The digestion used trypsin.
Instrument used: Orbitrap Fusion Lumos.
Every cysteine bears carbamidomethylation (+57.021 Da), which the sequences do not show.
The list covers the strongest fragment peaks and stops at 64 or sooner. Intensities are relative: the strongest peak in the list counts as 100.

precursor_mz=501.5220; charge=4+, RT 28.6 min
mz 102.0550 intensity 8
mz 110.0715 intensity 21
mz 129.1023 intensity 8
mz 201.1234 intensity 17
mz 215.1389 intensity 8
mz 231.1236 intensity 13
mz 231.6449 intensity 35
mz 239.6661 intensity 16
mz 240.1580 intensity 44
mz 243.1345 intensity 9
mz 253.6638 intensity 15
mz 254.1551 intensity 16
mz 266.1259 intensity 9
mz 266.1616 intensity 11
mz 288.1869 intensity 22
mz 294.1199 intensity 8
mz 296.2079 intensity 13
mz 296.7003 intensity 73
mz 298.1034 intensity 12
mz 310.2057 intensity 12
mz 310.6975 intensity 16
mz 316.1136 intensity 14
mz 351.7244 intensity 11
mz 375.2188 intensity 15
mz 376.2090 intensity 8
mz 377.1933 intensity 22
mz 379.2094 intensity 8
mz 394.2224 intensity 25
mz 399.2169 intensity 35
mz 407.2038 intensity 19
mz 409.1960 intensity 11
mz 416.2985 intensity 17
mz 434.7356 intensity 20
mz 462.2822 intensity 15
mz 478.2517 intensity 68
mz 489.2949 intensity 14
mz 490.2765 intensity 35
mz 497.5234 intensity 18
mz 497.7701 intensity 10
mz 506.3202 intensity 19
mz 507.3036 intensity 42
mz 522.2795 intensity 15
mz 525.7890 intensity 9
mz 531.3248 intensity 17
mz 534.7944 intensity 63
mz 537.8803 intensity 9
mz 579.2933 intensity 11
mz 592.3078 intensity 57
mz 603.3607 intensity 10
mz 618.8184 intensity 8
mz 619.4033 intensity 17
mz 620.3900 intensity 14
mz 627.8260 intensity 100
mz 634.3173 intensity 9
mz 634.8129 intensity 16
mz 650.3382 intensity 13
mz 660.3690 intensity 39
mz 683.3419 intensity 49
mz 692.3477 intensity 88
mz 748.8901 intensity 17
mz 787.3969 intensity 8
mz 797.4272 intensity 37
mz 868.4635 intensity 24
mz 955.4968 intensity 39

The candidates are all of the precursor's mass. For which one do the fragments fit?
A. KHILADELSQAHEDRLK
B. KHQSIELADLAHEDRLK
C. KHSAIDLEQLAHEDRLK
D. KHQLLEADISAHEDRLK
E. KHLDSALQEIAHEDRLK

D. Matches (b and y ions) = 9 for A, 10 for B, 9 for C, 22 for D and 9 for E.

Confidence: 0.99
What each peak is: {"y11 2+": 627.8260, "y12 2+": 692.3477, "y8 2+": 478.2517, "y9 2+": 534.7944, "y10 2+": 592.3078, "y12-H2O 2+": 683.3419, "b4": 507.3036, "y5": 660.3690, "y8": 955.4968, "y6": 797.4272, "y6 2+": 399.2169, "b4-NH3": 490.2765, "b3": 394.2224, "y7": 868.4635, "b3-NH3": 377.1933, "immonium H": 110.0715, "y7 2+": 434.7356, "int(IS)": 201.1234, "y13 2+": 748.8901, "y4": 531.3248, "y3": 416.2985, "b5 2+": 310.6975, "b4 2+": 254.1551, "b6 2+": 375.2188, "b5": 620.3900, "int(EAD)": 316.1136, "b4-H2O": 489.2949, "int(EAD-H2O)": 298.1034, "b2": 266.1616, "b5-NH3": 603.3607, "int(HQ)": 266.1259, "int(LE)": 243.1345, "y9-H2O 2+": 525.7890, "y1-H2O": 129.1023, "y11-H2O 2+": 618.8184, "immonium E": 102.0550, "int(LE-CO)": 215.1389, "b10 3+": 379.2094, "b3-H2O": 376.2090}